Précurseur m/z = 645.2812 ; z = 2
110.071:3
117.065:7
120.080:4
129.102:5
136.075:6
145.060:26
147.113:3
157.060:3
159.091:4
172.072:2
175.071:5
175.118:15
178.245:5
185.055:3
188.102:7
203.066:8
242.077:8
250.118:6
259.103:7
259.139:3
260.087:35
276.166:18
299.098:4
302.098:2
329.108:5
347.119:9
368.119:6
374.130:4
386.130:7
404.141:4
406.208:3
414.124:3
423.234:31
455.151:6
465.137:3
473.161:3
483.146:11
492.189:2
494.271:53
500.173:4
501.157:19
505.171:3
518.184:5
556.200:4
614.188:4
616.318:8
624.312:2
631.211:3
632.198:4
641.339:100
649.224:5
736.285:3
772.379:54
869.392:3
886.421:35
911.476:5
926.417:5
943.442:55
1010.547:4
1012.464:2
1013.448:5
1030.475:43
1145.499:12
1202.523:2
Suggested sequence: SGDSGNMFAFTR
Assignment confidence: 99%
Other candidates: none
Monoisotopic mass: 1288.5506 Da; Error: -2.2 ppm; Precursor neutral mass: 1288.548 Da
Interpreted peaks: 641.339 = y5, 943.442 = y8, 772.379 = y6, 494.271 = y4, 1030.475 = y9, 886.421 = y7, 260.087 = b3, 423.234 = y3, 145.060 = b2, 501.157 = b6-17, 276.166 = y2, 175.118 = y1, 1145.499 = y10, 347.119 = b4, 242.077 = b3-18, 203.066 = internal DS, 259.103 = internal SGN, 386.130 = b5-18, 117.065 = a2, 649.224 = b7, 329.108 = b4-18, 518.184 = b6, 926.417 = y8-17, 1013.448 = y9-17, 175.071 = internal DS-28, 500.173 = b6-18, 374.130 = internal DSGN, 632.198 = b7-17, 404.141 = b5, 120.080 = Imm-F, 406.208 = y3-17, 259.139 = y2-17, 869.392 = y7-17, 185.055 = internal DS-18, 631.211 = b7-18, 1202.523 = y11, 624.312 = y5-17, 172.072 = internal GN, 1012.464 = y9-18

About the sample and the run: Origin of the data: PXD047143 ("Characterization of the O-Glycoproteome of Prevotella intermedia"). The sample analysed here came from Prevotella intermedia ATCC 25611 = DSM 20706. Sample conditions: strain: ATCC 25611. Cleaved with trypsin. The peptides were measured on Orbitrap Fusion Lumos.